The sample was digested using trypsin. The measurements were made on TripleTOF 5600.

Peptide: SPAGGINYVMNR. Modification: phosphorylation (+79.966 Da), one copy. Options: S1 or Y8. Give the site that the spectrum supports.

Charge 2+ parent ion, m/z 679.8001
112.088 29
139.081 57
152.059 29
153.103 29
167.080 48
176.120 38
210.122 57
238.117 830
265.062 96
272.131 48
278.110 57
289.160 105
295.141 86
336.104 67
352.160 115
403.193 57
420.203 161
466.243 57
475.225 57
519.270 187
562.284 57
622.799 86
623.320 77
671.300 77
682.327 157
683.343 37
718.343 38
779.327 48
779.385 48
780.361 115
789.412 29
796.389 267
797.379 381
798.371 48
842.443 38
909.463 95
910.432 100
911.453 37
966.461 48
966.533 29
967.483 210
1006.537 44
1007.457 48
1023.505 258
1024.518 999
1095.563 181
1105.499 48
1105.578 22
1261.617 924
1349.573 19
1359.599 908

The answer is S1, corresponding to S(+79.97)PAGGINYVMNR. Placement on S1 fits y5 at 682.327, y6 at 796.389 and y9 at 1023.505; placement on Y8 does not.

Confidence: secure
Interpreted peaks: 289.160 y2, 420.203 y3, 519.270 y4, 682.327 y5, 796.389 y6, 909.463 y7, 1023.505 y9, 265.062 b2, 272.131 y2-NH3, 475.225 y8-NH3++, 167.080 b2-H3PO4, 238.117 b3-H3PO4, 295.141 b4-H3PO4, 352.160 b5-H3PO4, 112.088 Imm-R-NH3